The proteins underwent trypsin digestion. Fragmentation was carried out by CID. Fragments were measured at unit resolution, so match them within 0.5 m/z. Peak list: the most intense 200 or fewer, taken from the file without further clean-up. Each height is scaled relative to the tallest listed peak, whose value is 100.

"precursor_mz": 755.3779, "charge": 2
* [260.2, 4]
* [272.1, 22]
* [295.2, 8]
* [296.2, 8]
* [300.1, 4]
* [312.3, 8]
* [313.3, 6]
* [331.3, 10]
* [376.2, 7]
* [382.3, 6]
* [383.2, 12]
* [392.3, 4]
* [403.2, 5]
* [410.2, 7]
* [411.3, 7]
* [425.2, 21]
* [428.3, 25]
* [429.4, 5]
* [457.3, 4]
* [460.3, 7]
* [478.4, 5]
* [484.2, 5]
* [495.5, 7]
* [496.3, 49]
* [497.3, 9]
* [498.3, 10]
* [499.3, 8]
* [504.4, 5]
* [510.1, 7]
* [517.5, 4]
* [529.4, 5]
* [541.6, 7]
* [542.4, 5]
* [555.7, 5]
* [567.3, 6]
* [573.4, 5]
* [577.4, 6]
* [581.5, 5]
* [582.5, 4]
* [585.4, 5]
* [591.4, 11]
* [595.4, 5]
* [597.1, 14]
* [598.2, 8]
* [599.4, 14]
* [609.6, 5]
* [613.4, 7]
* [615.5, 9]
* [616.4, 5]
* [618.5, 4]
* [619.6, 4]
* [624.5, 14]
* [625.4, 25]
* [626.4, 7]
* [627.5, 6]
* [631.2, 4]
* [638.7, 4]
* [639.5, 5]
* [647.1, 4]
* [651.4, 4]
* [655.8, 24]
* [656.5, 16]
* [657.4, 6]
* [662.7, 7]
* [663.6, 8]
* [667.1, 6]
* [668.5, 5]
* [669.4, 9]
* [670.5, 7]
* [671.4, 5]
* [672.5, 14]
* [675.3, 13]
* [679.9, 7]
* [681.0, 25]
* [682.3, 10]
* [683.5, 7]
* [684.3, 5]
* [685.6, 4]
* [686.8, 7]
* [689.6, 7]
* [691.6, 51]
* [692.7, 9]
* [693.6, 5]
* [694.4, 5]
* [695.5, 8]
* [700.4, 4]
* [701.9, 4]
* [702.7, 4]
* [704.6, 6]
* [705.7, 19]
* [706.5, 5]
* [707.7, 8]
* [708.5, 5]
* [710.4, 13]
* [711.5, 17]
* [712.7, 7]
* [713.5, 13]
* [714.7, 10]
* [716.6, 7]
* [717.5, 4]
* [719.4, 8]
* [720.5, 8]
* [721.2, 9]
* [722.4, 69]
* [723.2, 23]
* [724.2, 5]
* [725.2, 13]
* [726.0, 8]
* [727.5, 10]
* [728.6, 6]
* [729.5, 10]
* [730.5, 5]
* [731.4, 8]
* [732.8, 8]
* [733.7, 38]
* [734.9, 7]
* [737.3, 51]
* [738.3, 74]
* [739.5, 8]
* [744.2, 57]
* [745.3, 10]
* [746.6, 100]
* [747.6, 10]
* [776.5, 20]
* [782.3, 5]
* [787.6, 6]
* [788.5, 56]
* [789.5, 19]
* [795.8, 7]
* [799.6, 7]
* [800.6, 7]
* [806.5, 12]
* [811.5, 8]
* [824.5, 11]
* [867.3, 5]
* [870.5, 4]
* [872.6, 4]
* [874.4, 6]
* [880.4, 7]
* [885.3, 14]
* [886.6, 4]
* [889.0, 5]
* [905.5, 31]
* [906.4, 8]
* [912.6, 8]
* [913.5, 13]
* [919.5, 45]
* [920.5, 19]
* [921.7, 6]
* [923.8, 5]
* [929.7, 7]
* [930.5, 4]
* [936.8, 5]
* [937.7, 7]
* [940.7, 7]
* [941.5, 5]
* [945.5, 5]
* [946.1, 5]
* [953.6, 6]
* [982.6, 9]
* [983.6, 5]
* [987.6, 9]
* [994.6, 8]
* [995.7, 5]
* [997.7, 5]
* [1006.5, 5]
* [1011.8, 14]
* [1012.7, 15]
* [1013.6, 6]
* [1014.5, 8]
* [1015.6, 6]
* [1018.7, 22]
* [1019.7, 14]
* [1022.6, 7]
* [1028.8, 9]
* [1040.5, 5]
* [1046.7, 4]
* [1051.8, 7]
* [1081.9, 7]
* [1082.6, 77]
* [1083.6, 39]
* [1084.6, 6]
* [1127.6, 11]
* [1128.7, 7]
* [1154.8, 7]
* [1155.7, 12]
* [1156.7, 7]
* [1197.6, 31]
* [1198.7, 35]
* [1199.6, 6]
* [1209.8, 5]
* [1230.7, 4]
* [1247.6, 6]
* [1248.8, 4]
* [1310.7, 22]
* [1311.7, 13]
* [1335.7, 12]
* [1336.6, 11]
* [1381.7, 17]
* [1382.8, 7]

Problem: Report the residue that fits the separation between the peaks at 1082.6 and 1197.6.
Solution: A gap of 115.0 fits aspartate (D), residue mass 115.0.

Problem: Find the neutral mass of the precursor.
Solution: 1508.741 Da [(m/z − 1.00728) × 2].

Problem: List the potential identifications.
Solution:
1. KALDYMYEIAHR 99%

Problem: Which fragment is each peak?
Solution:
295.2,y2-NH3 or b3-H2O
312.3,y2
383.2,y3
411.3,b4-NH3
428.3,b4
429.4,b4 isotope
478.4,y4-H2O
496.3,y4
497.3,y4 isotope
573.4,b5-H2O
591.4,b5
599.4,y9^2+
625.4,y5
626.4,y5 isotope
691.6,y11^2+
722.4,b6
723.2,b6 isotope
746.6,prec-H2O^2+
788.5,y6
789.5,y6 isotope
919.5,y7
920.5,y7 isotope
1014.5,b8
1015.6,b8 isotope
1082.6,y8
1083.6,y8 isotope
1127.6,b9
1128.7,b9 isotope
1197.6,y9
1198.7,b10
1199.6,b10 isotope
1310.7,y10
1311.7,y10 isotope
1335.7,b11
1336.6,b11 isotope
1381.7,y11
1382.8,y11 isotope

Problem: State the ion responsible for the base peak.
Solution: The m/z 746.6 peak is prec-H2O^2+, meaning the whole peptide after loss of water.

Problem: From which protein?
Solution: Putative dipeptidase SAV1751 (SAV1751, Q7A2R1), residues 44 to 55.

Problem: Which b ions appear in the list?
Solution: b4, b5, b6, b8, b9, b10 and b11.